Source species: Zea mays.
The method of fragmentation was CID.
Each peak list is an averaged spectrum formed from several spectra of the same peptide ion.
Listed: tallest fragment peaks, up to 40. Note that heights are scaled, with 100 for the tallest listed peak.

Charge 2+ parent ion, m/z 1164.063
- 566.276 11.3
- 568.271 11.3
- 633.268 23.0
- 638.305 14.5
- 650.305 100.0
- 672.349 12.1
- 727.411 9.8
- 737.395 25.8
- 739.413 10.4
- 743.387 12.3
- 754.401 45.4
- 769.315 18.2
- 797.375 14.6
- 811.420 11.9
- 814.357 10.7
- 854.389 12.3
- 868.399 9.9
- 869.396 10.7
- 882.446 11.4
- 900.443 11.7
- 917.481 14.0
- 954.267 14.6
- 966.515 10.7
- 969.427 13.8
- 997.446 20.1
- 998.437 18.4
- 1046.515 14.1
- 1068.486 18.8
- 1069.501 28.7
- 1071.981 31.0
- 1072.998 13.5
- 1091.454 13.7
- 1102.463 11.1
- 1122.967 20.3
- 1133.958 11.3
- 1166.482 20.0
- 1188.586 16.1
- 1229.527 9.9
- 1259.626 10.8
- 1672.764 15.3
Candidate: ALLGNDAVYEAAAAEAFPEYNK
Confidence: 99%
Modifications: none
Formula: C105H155N25O35
Explained intensity: 60%
Labelled peaks:
- 566.276 11.3 b6-H2O
- 568.271 11.3 none
- 633.268 23.0 y5-NH3
- 638.305 14.5 b7-NH3
- 650.305 100.0 y5
- 672.349 12.1 none
- 727.411 9.8 none
- 737.395 25.8 b8-NH3
- 739.413 10.4 none
- 743.387 12.3 none
- 754.401 45.4 b8
- 769.315 18.2 none
- 797.375 14.6 y6
- 811.420 11.9 none
- 814.357 10.7 none
- 854.389 12.3 none
- 868.399 9.9 y7
- 869.396 10.7 y7 isotope
- 882.446 11.4 none
- 900.443 11.7 b9-NH3
- 917.481 14.0 b9
- 954.267 14.6 none
- 966.515 10.7 none
- 969.427 13.8 none
- 997.446 20.1 y8
- 998.437 18.4 y8 isotope
- 1046.515 14.1 b10
- 1068.486 18.8 y9
- 1069.501 28.7 none
- 1071.981 31.0 y20++
- 1072.998 13.5 none
- 1091.454 13.7 none
- 1102.463 11.1 none
- 1122.967 20.3 none
- 1133.958 11.3 none
- 1166.482 20.0 none
- 1188.586 16.1 b12
- 1229.527 9.9 none
- 1259.626 10.8 b13
- 1672.764 15.3 y15